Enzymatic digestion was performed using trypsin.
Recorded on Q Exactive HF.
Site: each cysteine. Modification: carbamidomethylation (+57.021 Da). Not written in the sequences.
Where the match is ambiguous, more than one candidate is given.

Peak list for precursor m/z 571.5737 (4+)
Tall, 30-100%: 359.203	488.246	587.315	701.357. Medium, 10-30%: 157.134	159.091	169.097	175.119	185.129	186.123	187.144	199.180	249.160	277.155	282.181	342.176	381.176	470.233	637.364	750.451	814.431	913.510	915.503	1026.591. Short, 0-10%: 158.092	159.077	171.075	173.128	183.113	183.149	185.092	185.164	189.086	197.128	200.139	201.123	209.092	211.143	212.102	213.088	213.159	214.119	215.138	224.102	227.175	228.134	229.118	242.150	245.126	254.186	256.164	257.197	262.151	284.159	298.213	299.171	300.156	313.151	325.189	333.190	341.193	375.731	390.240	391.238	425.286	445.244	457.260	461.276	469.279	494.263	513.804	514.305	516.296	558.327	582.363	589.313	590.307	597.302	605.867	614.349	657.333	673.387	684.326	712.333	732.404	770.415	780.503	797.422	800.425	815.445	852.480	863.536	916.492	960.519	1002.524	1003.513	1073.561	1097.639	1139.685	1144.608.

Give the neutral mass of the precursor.
By the relation M = (m/z − 1.00728) × 4, M is 2282.266 Da.

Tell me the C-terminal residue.
Arginine, symbol R.

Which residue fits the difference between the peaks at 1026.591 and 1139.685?
The separation is 113.094, consistent with leucine or isoleucine (L/I) at residue mass 113.084.

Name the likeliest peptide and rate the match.
KKPDPAIYLLAASTLNVEPSR (firm, 99%)

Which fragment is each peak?
157.134 -> internal AI-CO; 158.092 -> y1-NH3; 159.077 -> internal AS; 169.097 -> internal PA; 171.075 -> internal ST-H2O; 175.119 -> y1; 185.092 -> internal PS; 185.129 -> internal AI; 186.123 -> internal NV-CO; 187.144 -> internal TL-CO; 189.086 -> internal ST; 197.128 -> internal TL-H2O; 199.180 -> internal LL-CO; 200.139 -> internal LN-CO; 201.123 -> internal VE-CO; 213.088 -> internal PD; 214.119 -> internal NV; 215.138 -> internal TL; 227.175 -> internal LL; 228.134 -> internal LN; 229.118 -> internal VE; 245.126 -> y2-NH3; 249.160 -> internal IY-CO; 256.164 -> internal LAA; 257.197 -> b2; 262.151 -> y2; 277.155 -> internal IY; 282.181 -> internal PAI; 298.213 -> internal LLA; 341.193 -> y3-H2O; 342.176 -> y3-NH3; 359.203 -> y3; 375.731 -> b7(2+); 381.176 -> internal PDPA; 390.240 -> internal IYL; 445.244 -> internal PAIY; 457.260 -> b8(2+); 461.276 -> internal AIYL; 469.279 -> b4; 470.233 -> y4-H2O; 488.246 -> y4; 494.263 -> internal PDPAI; 513.804 -> b9(2+); 514.305 -> b9(2+) 13C; 558.327 -> internal PAIYL; 587.315 -> y5; 605.867 -> b11(2+); 637.364 -> b6; 684.326 -> y6-NH3; 701.357 -> y6; 750.451 -> b7; 797.422 -> y7-NH3; 814.431 -> y7; 815.445 -> y15-NH3(2+); 913.510 -> b8; 1002.524 -> y9; 1026.591 -> b9; 1073.561 -> y10; 1139.685 -> b10; 1144.608 -> y11

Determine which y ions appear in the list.
y1, y2, y3, y4, y5, y6, y7, y9, y10 and y11.

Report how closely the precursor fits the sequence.
Since the calculated m/z is 571.5731, the error works out to +1.0 ppm.

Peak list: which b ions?
b2, b4, b6, b7, b8, b9, b10 and b11.

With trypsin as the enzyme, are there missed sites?
Missed cleavage count: 1; located after K1.